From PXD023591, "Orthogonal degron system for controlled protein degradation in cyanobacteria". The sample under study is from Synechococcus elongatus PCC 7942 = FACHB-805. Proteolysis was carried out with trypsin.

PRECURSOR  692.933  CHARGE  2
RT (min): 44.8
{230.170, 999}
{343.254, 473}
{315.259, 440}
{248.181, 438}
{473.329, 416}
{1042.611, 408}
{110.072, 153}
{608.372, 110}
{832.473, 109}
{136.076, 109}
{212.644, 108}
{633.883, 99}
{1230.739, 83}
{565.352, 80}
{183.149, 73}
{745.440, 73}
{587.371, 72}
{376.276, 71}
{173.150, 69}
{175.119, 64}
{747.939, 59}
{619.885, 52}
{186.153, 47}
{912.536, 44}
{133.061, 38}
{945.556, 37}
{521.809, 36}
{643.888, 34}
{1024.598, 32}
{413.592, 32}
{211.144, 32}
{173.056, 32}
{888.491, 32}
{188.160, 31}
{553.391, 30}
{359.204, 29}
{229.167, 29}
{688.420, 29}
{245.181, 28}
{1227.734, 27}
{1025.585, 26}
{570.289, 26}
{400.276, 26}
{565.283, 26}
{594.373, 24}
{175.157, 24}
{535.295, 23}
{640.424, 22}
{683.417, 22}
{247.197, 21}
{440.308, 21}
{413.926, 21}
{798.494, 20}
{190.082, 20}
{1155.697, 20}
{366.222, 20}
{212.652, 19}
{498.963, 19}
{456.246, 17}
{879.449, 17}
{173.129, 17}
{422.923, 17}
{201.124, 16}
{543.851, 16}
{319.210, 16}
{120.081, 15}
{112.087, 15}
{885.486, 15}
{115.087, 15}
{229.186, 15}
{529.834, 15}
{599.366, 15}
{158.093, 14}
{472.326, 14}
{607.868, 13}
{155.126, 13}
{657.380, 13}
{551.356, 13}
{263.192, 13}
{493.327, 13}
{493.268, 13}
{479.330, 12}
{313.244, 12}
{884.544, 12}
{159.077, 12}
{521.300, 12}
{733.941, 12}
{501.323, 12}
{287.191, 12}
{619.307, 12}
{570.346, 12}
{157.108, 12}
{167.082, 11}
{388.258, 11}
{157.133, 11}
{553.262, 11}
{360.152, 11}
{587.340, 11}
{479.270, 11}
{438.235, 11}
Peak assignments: 376.276 (y1 +K[TMT6plex]) | 473.329 (y2 +P) | 587.371 (y3 +N) | 688.420 (y4 +T) | 745.440 (y5 +G) | 832.473 (y6 +S) | 945.556 (y7 +L) | 1042.611 (y8 +P) | 521.809 (y8++) | 343.254 (b1 +[TMT6plex]-I) | 440.308 (b2 +P) | 553.391 (b3 +L) | 640.424 (b4 +S) | 798.494 (b6 +GT) | 912.536 (b7 +N) | 570.346 (y3-NH3) | 1024.598 (y8-H2O) | 1025.585 (y8-NH3) | 315.259 (a1) | 884.544 (a7) | 360.152 (internal SGTN) | 456.246 (internal PLSGT) | 570.289 (internal PLSGTN) | 230.170 (tag ion)
Best hit: [TMT6plex]-IPLSGTNPK[TMT6plex] 99%
Formula: C57[13C]8H111N13[15N]2O17; Bonds covered: 8 of 8; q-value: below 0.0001